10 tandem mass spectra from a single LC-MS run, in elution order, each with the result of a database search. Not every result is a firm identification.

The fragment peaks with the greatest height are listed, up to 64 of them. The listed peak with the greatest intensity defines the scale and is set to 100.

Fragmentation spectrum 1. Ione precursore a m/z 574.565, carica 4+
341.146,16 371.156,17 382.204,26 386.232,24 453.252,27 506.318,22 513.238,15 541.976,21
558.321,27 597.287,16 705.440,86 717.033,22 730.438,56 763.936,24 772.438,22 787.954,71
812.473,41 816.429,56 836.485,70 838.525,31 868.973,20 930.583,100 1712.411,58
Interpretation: none found

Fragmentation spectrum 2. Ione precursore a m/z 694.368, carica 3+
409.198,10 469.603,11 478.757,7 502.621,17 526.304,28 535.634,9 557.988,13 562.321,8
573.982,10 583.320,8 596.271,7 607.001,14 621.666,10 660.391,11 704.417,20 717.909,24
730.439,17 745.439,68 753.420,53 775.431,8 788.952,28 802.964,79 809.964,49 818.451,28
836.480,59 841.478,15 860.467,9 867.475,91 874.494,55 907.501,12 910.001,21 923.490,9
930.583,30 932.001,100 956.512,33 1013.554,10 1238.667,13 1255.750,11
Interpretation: DHRPISLHGPKPVAVEEAE [0.90]
Modifications: none
Backbone bonds with an ion: 8 of 18
Source protein: NADH dehydrogenase [ubiquinone] 1 beta subcomplex subunit 10-A (At1g49140, Q9M9B4)
Protein positions: 89-107
Peak labels: 409.20 (b3), 478.76 (b8 2+), 717.91 (b13 2+), 753.42 (b14 2+), 802.96 (b15 2+), 867.48 (b16 2+), 923.49 (b17-NH3 2+), 932.00 (b17 2+), 956.51 (b8), 1238.67 (b11)

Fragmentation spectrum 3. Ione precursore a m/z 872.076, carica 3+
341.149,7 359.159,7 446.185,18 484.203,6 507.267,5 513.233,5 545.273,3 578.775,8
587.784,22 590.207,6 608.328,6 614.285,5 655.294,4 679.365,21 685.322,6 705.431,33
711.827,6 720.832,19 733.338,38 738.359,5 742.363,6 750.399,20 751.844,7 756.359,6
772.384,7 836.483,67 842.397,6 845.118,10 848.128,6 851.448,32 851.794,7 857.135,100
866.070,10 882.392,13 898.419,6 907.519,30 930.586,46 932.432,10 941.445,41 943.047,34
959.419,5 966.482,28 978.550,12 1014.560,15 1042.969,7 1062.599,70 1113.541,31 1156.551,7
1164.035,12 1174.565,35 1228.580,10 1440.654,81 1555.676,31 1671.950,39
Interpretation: SSIDKSDPTKDPDDFDTAATATTSK [0.99]
Modifications: none
Backbone bonds with an ion: 12 of 24
Source protein: Outer envelope membrane protein 7 (OEP7, Q9SVC4)
Protein positions: 37-61
Peak labels: 359.16 (DTAA internal), 578.78 (b11-H2O 2+), 587.78 (b11 2+), 608.33 (y6), 679.37 (y7), 685.32 (b13-NH3 2+), 711.83 (y14-H2O 2+), 720.83 (y14 2+), 733.34 (b7), 750.40 (y8), 842.40 (y16 2+), 851.45 (y9), 866.07 (p-H2O 3+), 882.39 (b16 2+), 932.43 (y18-H2O 2+), 941.45 (y18 2+), 959.42 (b18-H2O 2+), 966.48 (y10), 1113.54 (y11), 1156.55 (b11-H2O), 1164.04 (y22 2+), 1174.57 (b11), 1228.58 (y12), 1440.65 (y14), 1555.68 (y15)

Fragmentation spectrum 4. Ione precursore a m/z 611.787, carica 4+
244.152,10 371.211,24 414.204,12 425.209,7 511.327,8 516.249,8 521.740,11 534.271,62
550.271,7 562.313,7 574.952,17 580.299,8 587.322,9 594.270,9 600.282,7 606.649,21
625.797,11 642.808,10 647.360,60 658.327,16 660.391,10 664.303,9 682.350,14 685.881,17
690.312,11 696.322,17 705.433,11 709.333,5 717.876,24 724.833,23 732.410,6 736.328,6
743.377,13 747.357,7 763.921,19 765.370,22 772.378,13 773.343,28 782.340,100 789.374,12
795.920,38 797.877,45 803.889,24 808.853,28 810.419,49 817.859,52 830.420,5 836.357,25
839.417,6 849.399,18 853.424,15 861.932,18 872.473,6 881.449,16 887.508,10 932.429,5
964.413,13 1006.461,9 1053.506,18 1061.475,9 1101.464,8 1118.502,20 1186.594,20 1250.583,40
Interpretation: YGLEHKENFSGEGDAYIYHSK [0.90]
Modifications: none
Backbone bonds with an ion: 8 of 20
Source protein: Probable NADH dehydrogenase [ubiquinone] 1 alpha subcomplex subunit 12 (At3g03100, Q9M9M9)
Protein positions: 116-136
Peak labels: 371.21 (y3), 516.25 (y4-H2O), 534.27 (y4), 594.27 (b10-H2O 2+), 600.28 (b5), 647.36 (y5), 696.32 (b12 2+), 724.83 (b13 2+), 773.34 (b14-H2O 2+), 782.34 (b14 2+), 808.85 (b15-H2O 2+), 810.42 (y6), 817.86 (b15 2+), 839.42 (b7-H2O), 881.45 (y7), 1053.51 (y9)

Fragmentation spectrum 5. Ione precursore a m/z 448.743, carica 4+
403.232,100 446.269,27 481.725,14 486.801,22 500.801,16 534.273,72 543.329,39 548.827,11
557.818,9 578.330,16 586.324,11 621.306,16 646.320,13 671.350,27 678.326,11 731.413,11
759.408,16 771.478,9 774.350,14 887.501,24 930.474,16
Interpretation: IKTDKPFGINGSMDLR [0.90]
Modifications: none
Backbone bonds with an ion: 6 of 15
Peak labels: 403.23 (y3), 500.80 (b9 2+), 534.27 (y4), 557.82 (b10 2+), 586.32 (b11 2+), 621.31 (y5), 678.33 (y6), 774.35 (y7-H2O), 887.50 (b8)

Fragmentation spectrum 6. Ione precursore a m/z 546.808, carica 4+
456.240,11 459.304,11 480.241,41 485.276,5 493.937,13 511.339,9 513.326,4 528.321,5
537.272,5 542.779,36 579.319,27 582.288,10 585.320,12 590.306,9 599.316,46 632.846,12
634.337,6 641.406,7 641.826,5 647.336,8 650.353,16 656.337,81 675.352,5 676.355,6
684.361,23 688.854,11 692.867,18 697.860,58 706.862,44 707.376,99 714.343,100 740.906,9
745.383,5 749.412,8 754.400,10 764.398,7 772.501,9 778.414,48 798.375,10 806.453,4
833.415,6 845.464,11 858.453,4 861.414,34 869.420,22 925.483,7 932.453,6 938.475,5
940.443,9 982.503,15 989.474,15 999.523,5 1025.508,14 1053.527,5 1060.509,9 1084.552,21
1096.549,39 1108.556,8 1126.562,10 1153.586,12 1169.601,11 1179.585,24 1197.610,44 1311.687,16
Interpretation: SKASYLRYDLNTIISSKPK [0.90]
Modifications: none
Backbone bonds with an ion: 7 of 18
Peak labels: 528.32 (y5-H2O), 537.27 (b5), 542.78 (b9 2+), 590.31 (b10-H2O 2+), 599.32 (b10 2+), 641.41 (y6-H2O), 647.34 (b11-H2O 2+), 650.35 (b6), 656.34 (b11 2+), 697.86 (b12-H2O 2+), 706.86 (b12 2+), 754.40 (b13-H2O 2+), 772.50 (y7), 806.45 (b7), 1084.55 (b9), 1197.61 (b10), 1311.69 (b11)

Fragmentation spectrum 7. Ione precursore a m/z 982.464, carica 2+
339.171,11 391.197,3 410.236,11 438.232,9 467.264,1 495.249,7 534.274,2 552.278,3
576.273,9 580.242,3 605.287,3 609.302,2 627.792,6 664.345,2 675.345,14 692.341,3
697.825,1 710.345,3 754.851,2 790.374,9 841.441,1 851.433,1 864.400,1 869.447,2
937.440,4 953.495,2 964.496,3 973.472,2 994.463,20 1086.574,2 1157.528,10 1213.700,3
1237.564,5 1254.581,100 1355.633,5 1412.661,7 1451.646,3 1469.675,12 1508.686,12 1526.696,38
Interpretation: [Gln->pyro-Glu]-QGLGVGGGTPYGFDVGQSER [0.99]
Modifications: cyclisation to pyroglutamate on the N-terminus
Backbone bonds with an ion: 13 of 19
Peak labels: 339.17 (b4), 391.20 (y3), 438.23 (b5), 534.27 (b7-H2O), 552.28 (b7), 576.27 (y5), 580.24 (PYGFD internal), 609.30 (b8), 627.79 (y11 2+), 675.35 (y6), 692.34 (b9-H2O), 697.83 (y13-H2O 2+), 710.35 (b9), 754.85 (y15-H2O 2+), 790.37 (y7), 937.44 (y8), 973.47 (p-H2O 2+), 994.46 (y9), 1157.53 (y10), 1237.56 (y11-NH3), 1254.58 (y11), 1355.63 (y12), 1412.66 (y13), 1451.65 (y14-H2O), 1469.68 (y14), 1508.69 (y15-H2O), 1526.70 (y15)

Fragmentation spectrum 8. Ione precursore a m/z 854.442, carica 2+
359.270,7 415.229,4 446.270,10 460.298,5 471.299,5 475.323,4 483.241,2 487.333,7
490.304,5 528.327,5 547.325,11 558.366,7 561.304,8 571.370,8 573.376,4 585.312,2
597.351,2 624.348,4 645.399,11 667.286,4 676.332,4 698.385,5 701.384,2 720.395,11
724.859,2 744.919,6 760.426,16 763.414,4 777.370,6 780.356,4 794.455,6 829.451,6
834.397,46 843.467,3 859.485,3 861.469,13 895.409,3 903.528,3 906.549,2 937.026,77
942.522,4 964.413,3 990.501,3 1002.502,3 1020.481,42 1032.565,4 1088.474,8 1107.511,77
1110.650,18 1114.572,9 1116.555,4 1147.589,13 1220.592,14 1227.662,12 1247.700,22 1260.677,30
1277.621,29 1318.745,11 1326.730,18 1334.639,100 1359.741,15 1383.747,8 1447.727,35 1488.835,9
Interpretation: LFIGGLSWGTDDASLR [0.99]
Modifications: none
Backbone bonds with an ion: 11 of 15
Peak labels: 446.27 (y4), 561.30 (y5), 676.33 (y6), 777.37 (y7), 834.40 (y8), 1020.48 (y9), 1032.57 (b10), 1107.51 (y10), 1147.59 (b11), 1220.59 (y11), 1277.62 (y12), 1334.64 (y13), 1447.73 (y14)

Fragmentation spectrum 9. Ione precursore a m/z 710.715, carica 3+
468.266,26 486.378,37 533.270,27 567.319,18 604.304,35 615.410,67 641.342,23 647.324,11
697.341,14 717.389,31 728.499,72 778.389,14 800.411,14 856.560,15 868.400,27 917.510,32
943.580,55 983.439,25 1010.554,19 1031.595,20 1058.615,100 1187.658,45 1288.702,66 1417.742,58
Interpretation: DILGSVGAETEDSQIELLLK [0.90]
Modifications: none
Backbone bonds with an ion: 8 of 19
Peak labels: 567.32 (b6-H2O), 615.41 (y5), 728.50 (y6), 856.56 (y7), 943.58 (y8), 1058.62 (y9), 1187.66 (y10), 1288.70 (y11), 1417.74 (y12)

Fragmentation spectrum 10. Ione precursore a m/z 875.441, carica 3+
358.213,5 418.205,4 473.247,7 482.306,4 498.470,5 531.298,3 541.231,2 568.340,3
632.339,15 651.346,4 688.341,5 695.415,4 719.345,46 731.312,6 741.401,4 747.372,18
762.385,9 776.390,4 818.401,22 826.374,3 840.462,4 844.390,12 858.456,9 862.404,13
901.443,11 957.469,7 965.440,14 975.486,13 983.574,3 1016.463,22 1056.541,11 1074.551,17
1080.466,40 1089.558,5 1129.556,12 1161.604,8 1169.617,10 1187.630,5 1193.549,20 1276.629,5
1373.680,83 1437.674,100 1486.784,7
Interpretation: SEYGGPGTLLVIPFIDM[Oxidation]ADTLNER [0.99]
Modifications: oxidation on M17
Backbone bonds with an ion: 12 of 23
Source protein: Protein PLASTID REDOX INSENSITIVE 2, chloroplastic (PRIN2, Q9XIK0)
Protein positions: 125-148
Peak labels: 358.21 (IPF internal), 418.21 (y3), 531.30 (y4), 632.34 (y5), 719.35 (y12 2+), 731.31 (b8-H2O), 747.37 (y6), 818.40 (y7), 844.39 (b9-H2O), 862.40 (b9), 901.44 (y8-CH4SO), 957.47 (b10-H2O), 965.44 (y8), 975.49 (b10), 1016.46 (y9-CH4SO), 1056.54 (b11-H2O), 1074.55 (b11), 1080.47 (y9), 1129.56 (y10-CH4SO), 1169.62 (b12-H2O), 1187.63 (b12), 1193.55 (y10), 1276.63 (y11-CH4SO), 1373.68 (y12-CH4SO), 1437.67 (y12)

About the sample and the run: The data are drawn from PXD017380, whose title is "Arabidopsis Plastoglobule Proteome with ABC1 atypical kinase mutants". Sample source (organism): Arabidopsis thaliana. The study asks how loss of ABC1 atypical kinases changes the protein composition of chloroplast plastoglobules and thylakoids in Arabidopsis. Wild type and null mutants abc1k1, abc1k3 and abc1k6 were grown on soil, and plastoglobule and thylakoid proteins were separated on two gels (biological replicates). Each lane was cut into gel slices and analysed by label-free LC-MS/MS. Experimental condition: strain: Col-0; time: 2.5 weeks growth; medium: soil, 16 hour photoperiod. The proteins underwent trypsin digestion. Acquisition instrument: Q Exactive.